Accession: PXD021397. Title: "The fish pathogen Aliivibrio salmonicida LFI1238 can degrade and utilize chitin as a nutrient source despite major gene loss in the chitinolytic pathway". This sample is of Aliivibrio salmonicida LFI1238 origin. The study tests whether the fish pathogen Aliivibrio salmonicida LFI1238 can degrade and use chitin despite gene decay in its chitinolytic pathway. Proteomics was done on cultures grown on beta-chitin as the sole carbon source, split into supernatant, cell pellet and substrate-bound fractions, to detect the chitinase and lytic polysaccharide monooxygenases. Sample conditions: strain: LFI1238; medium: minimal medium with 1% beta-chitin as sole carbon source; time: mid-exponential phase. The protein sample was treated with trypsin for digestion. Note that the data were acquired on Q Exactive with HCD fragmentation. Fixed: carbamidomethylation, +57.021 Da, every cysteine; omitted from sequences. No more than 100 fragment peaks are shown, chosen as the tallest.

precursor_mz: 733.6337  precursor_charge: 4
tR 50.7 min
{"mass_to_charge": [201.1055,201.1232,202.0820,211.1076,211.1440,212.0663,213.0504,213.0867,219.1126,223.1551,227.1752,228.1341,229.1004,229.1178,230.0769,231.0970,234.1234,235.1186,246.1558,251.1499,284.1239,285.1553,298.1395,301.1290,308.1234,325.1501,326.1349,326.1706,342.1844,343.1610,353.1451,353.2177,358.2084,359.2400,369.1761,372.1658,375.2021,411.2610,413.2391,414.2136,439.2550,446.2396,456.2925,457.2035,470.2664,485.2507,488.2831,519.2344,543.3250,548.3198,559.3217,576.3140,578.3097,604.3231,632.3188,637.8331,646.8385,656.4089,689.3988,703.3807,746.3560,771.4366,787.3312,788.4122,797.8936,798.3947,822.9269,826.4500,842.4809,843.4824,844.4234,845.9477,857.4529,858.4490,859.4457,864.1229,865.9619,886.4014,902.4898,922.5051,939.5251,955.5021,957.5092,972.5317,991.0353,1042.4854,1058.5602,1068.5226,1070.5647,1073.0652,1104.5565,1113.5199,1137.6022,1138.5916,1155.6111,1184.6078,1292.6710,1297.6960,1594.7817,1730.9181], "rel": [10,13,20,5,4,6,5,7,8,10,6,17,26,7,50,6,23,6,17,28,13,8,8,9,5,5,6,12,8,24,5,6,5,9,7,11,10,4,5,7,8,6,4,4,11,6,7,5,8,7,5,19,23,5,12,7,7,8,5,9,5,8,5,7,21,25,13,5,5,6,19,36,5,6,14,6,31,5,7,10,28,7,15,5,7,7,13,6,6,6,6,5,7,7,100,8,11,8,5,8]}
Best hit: NDINLFAYHLPLDIHPTLGNNAELAR, 99%
Modifications: none; Chemical formula: C132H203N37O39; Calculated mass: 2930.5039 Da; Precursor error: +0.6 ppm; Explained intensity: 57%; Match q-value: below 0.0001; Observed mass: 2930.506 Da
Fragment ions:
| m/z | ion |
|---|---|
| 201.1232 | int(DI-CO) |
| 202.0820 | a2 |
| 211.1440 | int(LP) |
| 212.0663 | b2-H2O |
| 213.0504 | b2-NH3 |
| 219.1126 | int(FA) |
| 223.1551 | int(HL-CO) |
| 228.1341 | int(IN) |
| 229.1178 | int(DI) |
| 230.0769 | b2 |
| 235.1186 | int(HP) |
| 246.1558 | y2 |
| 251.1499 | int(HL) |
| 285.1553 | int(LGN) |
| 301.1290 | int(YH) |
| 325.1501 | b3-H2O |
| 326.1349 | b3-NH3 |
| 326.1706 | int(PLD) |
| 343.1610 | b3 |
| 359.2400 | y3 |
| 372.1658 | int(AYH) |
| 375.2021 | int(NLF) |
| 414.2136 | int(YHL) |
| 439.2550 | int(LPLD) |
| 446.2396 | int(NLFA) |
| 457.2035 | b4 |
| 485.2507 | int(AYHL) |
| 488.2831 | y4 |
| 519.2344 | int(FAYH) |
| 559.3217 | y5 |
| 576.3140 | int(PLDIH) |
| 578.3097 | y11++ |
| 637.8331 | y12-H2O++ |
| 646.8385 | y12++ |
| 703.3807 | y13++ |
| 844.4234 | y8 |
| 857.4529 | y16-NH3++ |
| 865.9619 | y16++ |
| 922.5051 | y17++ |
| 957.5092 | y9 |
| 991.0353 | y18++ |
| 1058.5602 | y10 |
| 1073.0652 | b19++ |
| 1137.6022 | y11-H2O |
| 1138.5916 | y11-NH3 |
| 1155.6111 | y11 |
| 1292.6710 | y12 |
| 1730.9181 | y16 |